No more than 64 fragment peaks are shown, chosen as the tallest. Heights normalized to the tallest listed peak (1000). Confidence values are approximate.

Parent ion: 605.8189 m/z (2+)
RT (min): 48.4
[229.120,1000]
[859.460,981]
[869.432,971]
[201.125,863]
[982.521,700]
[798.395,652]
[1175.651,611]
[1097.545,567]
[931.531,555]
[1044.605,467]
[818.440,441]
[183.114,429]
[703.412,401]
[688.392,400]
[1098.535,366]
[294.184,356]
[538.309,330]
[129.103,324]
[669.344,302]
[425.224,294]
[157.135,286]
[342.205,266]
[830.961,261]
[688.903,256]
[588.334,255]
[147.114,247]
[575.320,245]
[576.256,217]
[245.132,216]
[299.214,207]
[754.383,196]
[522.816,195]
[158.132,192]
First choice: LDLAEMLMFK, 0.99
Modifications: none
Elemental formula: C55H91N11O15S2
Error: +7.8 ppm
Bond coverage: 8 of 9
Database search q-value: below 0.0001
Protein: nicotinate-nucleotide diphosphorylase (carboxylating) (nadC, A0A4P6HKR6)
Annotated peaks: b2 229.120 | y7 869.432 | a2 201.125 | y8 982.521 | y6 798.395 | y9 1097.545 | y2 294.184 | y4 538.309 | y1-H2O 129.103 | y3 425.224 | b3 342.205 | y1 147.114 | internal-ML 245.132
Likely also present: VGGDISIMLLDKASLER, charge 3, m/z 606.34; its peaks: y5 575.320 | y6 703.412 | y7 818.440 | y8 931.531 | y10 1175.651

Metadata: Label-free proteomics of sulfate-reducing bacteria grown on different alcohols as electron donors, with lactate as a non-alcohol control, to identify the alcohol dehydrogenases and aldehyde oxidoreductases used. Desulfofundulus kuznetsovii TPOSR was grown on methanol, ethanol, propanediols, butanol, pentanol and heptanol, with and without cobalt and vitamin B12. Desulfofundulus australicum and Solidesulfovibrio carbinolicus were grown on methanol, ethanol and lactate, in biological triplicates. Recorded for this sample: material: cells; genotype: wild type; treatment: electron donor: methanol; dose: 20 mM; medium: sulfate basal medium with cobalt and vitamin B12; time: mid-exponential phase. Digestion enzyme: trypsin. Spectra from Orbitrap Exploris 480, fragmentation method HCD.